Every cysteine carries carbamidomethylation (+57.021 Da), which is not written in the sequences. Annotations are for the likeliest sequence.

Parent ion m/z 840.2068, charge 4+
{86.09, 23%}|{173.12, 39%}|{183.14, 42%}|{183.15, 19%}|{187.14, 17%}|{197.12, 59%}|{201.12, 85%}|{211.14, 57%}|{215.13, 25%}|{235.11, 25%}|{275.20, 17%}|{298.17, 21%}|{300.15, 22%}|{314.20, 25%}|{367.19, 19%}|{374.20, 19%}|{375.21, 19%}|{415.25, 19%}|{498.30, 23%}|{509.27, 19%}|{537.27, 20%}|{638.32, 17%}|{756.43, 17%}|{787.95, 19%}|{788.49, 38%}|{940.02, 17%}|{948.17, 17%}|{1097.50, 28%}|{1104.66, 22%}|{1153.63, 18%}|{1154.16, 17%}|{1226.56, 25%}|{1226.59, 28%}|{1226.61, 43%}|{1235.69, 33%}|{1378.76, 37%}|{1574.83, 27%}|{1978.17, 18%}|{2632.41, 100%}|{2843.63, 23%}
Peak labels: 275.20 -> y2, 788.49 -> y7, 940.02 -> y17²⁺, 1978.17 -> y18, 1153.63 -> y21²⁺, 2632.41 -> y23, 948.17 -> y25³⁺, 201.12 -> b2, 314.20 -> b3, 415.25 -> b4, 1226.61 -> y22-NH3²⁺, 498.30 -> b5-H2O, 173.12 -> a2, 183.15 -> internal-PI-CO, 211.14 -> internal-PI, 300.15 -> internal-TTP, 537.27 -> internal-PIYY, 86.09 -> Imm-L/I
ID: SLITTPIYYVNDVPHIGHAYTTLIADTLKK
ID confidence: 90%
Modified residues: none
Molecular formula: C156H245N37O45
Monoisotopic mass: 3356.8020 Da
Precursor mass error: -1.2 ppm
Bonds covered: 10 of 29
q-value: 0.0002
Taxon: Helicobacter pylori
Neutral mass: 3356.798 Da

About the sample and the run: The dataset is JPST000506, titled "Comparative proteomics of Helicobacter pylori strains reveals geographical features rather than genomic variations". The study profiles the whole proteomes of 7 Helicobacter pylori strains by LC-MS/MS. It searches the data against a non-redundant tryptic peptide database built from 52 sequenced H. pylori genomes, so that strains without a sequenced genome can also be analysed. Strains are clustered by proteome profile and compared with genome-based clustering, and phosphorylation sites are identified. Experimental condition: organism: Helicobacter pylori. enzyme=trypsin.